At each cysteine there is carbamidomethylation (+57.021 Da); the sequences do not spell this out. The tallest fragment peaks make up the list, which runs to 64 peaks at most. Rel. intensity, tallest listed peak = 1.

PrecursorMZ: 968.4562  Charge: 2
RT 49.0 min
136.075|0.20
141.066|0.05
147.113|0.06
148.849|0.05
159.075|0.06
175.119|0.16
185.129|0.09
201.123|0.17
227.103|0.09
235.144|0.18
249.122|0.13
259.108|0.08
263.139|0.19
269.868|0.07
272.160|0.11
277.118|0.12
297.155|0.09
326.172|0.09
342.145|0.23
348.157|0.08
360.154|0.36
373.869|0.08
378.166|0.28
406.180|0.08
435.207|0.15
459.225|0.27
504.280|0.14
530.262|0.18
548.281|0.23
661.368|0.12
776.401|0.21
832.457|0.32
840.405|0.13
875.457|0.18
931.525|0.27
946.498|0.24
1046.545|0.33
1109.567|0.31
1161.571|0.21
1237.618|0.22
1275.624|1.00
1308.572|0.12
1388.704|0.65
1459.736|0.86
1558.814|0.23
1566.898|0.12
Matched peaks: 147.113 y1 +K, 435.207 y4 +CAG, 548.281 y5 +L, 661.368 y6 +L, 776.401 y7 +D, 875.457 y8 +V, 946.498 y9 +A, 1109.567 y10 +Y, 1237.618 y12 +GA, 263.139 b2 +VY, 235.144 a2, 136.075 Y immonium
Proposed peptide: VYASMM[+15.9949]GAYAVDLLCAGK
Certainty: 0.60
Also possible: VYASM[+15.9949]MGAYAVDLLCAGK (confidence 0.35)
Positional isomers that this scan does not fully resolve.
Probable co-eluting peptide: EFTVAINDDVTNLSLER/2 at m/z 968.49, with 175.119 y1, 277.118 b2, 378.166 b3, 504.280 y4, 931.525 y8, 1046.545 y9, 1161.571 y10, 1275.624 y11, 1388.704 y12, 1459.736 y13, 1558.814 y14

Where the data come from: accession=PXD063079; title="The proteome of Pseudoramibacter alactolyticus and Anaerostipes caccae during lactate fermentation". Species in the dataset: Anaerostipes caccae and Pseudoramibacter alactolyticus. Experimental condition: material: cells; time: mid-exponential phase. Protease: trypsin. Mass spectrometer Q Exactive, fragmentation HCD.